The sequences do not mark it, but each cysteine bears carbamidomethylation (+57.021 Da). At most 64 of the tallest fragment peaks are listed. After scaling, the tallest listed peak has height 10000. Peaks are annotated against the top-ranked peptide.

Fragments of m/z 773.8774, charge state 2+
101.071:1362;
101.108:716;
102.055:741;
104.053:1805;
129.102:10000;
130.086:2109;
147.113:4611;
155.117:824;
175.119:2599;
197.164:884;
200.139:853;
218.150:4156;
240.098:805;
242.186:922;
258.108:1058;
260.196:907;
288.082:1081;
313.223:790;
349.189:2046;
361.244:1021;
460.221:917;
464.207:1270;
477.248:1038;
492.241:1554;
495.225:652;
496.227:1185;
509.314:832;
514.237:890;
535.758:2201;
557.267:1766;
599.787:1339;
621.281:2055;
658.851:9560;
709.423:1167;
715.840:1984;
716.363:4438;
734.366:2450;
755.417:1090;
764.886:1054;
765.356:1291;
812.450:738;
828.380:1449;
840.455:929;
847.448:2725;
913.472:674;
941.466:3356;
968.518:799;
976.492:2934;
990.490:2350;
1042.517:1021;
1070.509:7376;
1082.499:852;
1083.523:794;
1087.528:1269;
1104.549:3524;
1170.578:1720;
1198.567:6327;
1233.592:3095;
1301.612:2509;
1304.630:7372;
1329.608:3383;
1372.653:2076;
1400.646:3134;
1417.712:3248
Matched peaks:
147.11	y1 +K
218.15	y2 +A
349.19	y3 +M
477.25	y4 +Q
990.49	y9
658.85	y12^2 +GIR
716.36	y13^2 +N[+0.9840]
288.08	b3 +DN[+0.9840]G
557.27	b5 +IR
828.38	b8 +PSS
941.47	b9 +L
1070.51	b10 +E
535.76	b10^2
1198.57	b11 +Q
599.79	b11^2
1329.61	b12 +M
1400.65	b13 +A
129.10	y1-18
130.09	y1-17
200.14	y2-18
460.22	y4-17
913.47	a9
1042.52	a10
1170.58	a11
1301.61	a12
1372.65	a13
240.10	internal-EQ-18
258.11	internal-EQ
101.07	imm Q
101.11	imm K
102.06	imm E
104.05	imm M
Assignment: DN[+0.9840]GIRPSSLEQMAK
How sure: 99%
Mods: deamidation on N2 | Bonds covered: 10 of 13 | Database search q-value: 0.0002 | From protein: Trifunctional enzyme subunit beta, mitochondrial (HADHB, P55084) | Residues: 278-291 | Observed mass: 1545.740 Da | Residues the ladder does not order: I4-R5, P6-S8

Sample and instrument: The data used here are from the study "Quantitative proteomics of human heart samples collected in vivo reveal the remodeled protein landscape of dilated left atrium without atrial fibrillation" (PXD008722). Sample from Homo sapiens. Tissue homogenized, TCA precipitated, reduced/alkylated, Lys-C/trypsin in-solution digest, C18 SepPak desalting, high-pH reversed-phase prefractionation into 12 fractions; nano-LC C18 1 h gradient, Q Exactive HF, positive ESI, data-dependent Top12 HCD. Digestion was done with trypsin. Precursors were fragmented using HCD.